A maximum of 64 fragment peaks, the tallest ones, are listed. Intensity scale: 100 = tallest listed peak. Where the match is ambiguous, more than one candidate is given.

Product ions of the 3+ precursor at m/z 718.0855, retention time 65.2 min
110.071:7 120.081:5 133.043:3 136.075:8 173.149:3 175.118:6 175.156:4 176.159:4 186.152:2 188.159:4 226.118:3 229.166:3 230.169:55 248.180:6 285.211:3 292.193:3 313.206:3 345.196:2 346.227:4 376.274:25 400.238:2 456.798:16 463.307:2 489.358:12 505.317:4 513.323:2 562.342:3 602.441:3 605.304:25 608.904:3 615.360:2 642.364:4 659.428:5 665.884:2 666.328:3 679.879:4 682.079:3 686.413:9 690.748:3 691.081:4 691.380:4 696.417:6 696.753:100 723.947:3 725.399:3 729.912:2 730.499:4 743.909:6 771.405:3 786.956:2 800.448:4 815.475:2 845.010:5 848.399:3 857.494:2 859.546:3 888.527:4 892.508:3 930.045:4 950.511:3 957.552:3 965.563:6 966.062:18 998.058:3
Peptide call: [+229.1629]-M[+15.9949]SLEETK[+229.1629]EQILK[+229.1629] - 90%
Modifications: a TMT 6/10/11-plex tag on the N-terminus, oxidation on M1, a TMT 6/10/11-plex tag on K7 and a TMT 6/10/11-plex tag on K12 | Chemical formula: C86[13C]12H169N18[15N]3O29S | Calculated monoisotopic mass: 2151.2429 Da | Share of listed intensity explained: 51% | Bond coverage: 10 of 11 | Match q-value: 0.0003 | Protein's organism: Mus musculus | Observed mass: 2151.235 Da | Residues whose order the peaks leave open: L3-E4
What each peak is:
110.071 7 ?
120.081 5 ?
133.043 3 ?
136.075 8 ?
173.149 3 ?
175.118 6 ?
175.156 4 ?
176.159 4 ?
186.152 2 ?
188.159 4 ?
226.118 3 ?
229.166 3 ?
230.169 55 intact tag
248.180 6 ?
285.211 3 ?
292.193 3 ?
313.206 3 ?
345.196 2 ?
346.227 4 ?
376.274 25 y1
400.238 2 b2-CH4SO
456.798 16 ?
463.307 2 ?
489.358 12 y2
505.317 4 ?
513.323 2 b3-CH4SO
562.342 3 ?
602.441 3 y3
605.304 25 ?
608.904 3 y6++
615.360 2 ?
642.364 4 b4-CH4SO
659.428 5 y7++
665.884 2 ?
666.328 3 ?
679.879 4 ?
682.079 3 ?
686.413 9 ?
690.748 3 ?
691.081 4 ?
691.380 4 ?
696.417 6 ?
696.753 100 prec-CH4SO+++
723.947 3 y8++
725.399 3 ?
729.912 2 ?
730.499 4 y4
743.909 6 ?
771.405 3 b5-CH4SO
786.956 2 ?
800.448 4 ?
815.475 2 ?
845.010 5 y10++
848.399 3 ?
857.494 2 ?
859.546 3 y5
888.527 4 y11++
892.508 3 ?
930.045 4 ?
950.511 3 ?
957.552 3 ?
965.563 6 ?
966.062 18 ?
998.058 3 ?

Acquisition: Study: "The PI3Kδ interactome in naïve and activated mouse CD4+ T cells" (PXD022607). The sample was sourced from Mus musculus. The proteins were cleaved with trypsin. Instrument: Q Exactive Plus; fragmentation: HCD.